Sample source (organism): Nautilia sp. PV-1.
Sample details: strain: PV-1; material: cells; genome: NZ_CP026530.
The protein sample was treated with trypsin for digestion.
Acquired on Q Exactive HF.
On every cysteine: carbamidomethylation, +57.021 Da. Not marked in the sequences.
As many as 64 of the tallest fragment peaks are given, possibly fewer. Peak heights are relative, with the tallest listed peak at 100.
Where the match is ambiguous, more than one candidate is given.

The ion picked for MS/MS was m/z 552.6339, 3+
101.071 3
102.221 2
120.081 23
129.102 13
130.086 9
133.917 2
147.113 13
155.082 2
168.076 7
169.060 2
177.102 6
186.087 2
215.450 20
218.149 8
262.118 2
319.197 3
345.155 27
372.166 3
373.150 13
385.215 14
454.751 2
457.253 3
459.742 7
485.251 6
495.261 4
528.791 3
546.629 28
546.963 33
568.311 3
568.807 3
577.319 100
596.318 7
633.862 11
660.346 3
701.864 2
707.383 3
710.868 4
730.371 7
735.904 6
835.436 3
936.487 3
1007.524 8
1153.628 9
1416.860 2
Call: QGGFIPGIRPGEQTAK
How sure: near certain, 99%
Modifications: none
Elemental formula: C73H118N22O22
Monoisotopic mass: 1654.8791 Da
Bonds covered: 8 of 15
Observed mass: 1654.880 Da
Assigned peaks: 577.319 -> y11^2; 546.963 -> precursor-H2O^3 M+1; 546.629 -> precursor-H2O^3; 120.081 -> imm F; 147.113 -> y1; 129.102 -> y1-H2O; 373.150 -> b4-NH3; 633.862 -> y12^2; 1153.628 -> y11; 130.086 -> y1-NH3; 218.149 -> y2; 596.318 -> b12-H2O^2; 730.371 -> y7; 168.076 -> b2-H2O; 485.251 -> b5-H2O; 735.904 -> y14^2; 710.868 -> b14-H2O^2; 528.791 -> y10^2; 568.807 -> y11-NH3^2; 660.346 -> b13-H2O^2; 372.166 -> b4-H2O; 101.071 -> a1; 568.311 -> y11-H2O^2; 319.197 -> y3; 262.118 -> internal GGF; 155.082 -> internal PG; 169.060 -> b2-NH3; 186.087 -> b2